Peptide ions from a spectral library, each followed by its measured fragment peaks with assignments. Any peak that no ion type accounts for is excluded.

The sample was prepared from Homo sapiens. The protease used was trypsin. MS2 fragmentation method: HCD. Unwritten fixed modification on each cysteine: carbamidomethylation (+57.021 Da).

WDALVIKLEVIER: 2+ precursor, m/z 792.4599
159.092 10 W immonium
175.119 11 y1
215.139 31 int. LE-CO
243.133 25 int. LE
300.157 11 int. DAL
302.114 28 b2
373.150 64 b3
399.221 10 int. DALV
486.232 10 b4
516.317 18 y4
585.296 7 b5
641.906 9 y11++
645.354 22 y5
758.440 45 y6
886.534 63 y7
999.617 100 y8
1098.682 51 y9
Estimated confidence: 99%

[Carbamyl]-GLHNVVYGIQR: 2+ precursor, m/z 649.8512
251.149 4 int. LH
252.108 12 int. HN
286.150 4 y2-NH3
303.177 6 y2
323.181 11 a3
333.167 4 b3-H2O
351.176 37 b3
416.259 3 y3
437.223 4 a4
448.195 3 b4-NH3
465.219 30 b4
473.282 19 y4
534.782 10 y9-NH3++
536.291 5 a5
543.295 67 y9++
547.264 3 b5-NH3
564.287 21 b5
599.834 5 y10++
636.345 44 y5
640.843 7 parent-H2O++
641.338 15 parent-NH3++
646.331 4 b6-NH3
663.354 11 b6
735.413 66 y6
834.480 48 y7
931.503 5 y8-NH3
948.523 100 y8
1085.583 10 y9
Estimated confidence: 99%